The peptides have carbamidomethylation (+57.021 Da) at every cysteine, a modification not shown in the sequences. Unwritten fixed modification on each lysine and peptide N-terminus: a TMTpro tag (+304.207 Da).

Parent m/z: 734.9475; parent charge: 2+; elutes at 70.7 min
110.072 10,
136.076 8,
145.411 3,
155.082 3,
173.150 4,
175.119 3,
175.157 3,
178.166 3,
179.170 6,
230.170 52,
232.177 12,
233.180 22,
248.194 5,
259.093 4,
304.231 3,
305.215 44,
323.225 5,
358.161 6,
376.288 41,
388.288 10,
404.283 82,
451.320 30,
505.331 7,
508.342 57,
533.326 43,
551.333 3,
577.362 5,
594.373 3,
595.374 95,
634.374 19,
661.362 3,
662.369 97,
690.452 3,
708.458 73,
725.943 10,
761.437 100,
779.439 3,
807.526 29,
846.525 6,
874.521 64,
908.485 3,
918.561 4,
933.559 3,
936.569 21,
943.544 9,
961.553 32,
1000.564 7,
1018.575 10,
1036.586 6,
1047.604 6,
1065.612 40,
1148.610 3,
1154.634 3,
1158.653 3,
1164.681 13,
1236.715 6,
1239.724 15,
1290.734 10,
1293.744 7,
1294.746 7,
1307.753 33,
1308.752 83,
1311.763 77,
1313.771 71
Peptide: VEEVLSGK [99%]
PTMs: only the fixed ones
Precursor mass error: +0.7 ppm
Share of listed intensity explained: 65%
Bond coverage: 7 of 7
Order taken from the database: none
Fragment matches:
y1 451.320
y2 508.342
y3 595.374
y4 708.458
y5 807.526
y6 936.569
y7 1065.612
b1 404.283
b2 533.326
b3 662.369
b4 761.437
b5 874.521
b6 961.553
b7 1018.575
y3-H2O 577.362
y4-H2O 690.452
y6-H2O 918.561
y7-H2O 1047.604
b6-H2O 943.544
b7-H2O 1000.564
a1 376.288
a2 505.331
a3 634.374
a5 846.525
a6 933.559
precursor-H2O^2 725.943
int. EE 259.093
int. EEV 358.161
whole tag 305.215

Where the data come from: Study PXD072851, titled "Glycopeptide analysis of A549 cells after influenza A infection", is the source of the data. Proteolysis was carried out with trypsin. Fragmentation used: HCD.